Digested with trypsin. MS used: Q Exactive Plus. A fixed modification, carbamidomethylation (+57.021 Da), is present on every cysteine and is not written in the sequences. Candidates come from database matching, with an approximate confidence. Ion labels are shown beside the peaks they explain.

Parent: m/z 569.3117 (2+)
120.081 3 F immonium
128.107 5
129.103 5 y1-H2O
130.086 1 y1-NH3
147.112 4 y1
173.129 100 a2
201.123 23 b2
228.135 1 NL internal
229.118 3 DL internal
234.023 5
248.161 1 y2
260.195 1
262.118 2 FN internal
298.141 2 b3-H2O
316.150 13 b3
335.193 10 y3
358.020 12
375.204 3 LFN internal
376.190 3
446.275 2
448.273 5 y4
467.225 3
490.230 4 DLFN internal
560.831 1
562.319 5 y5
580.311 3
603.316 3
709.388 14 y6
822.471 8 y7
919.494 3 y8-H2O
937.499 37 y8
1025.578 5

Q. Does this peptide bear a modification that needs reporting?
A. No, there is none to report.

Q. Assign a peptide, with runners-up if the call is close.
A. TVDLFNLSTK
Match confidence: secure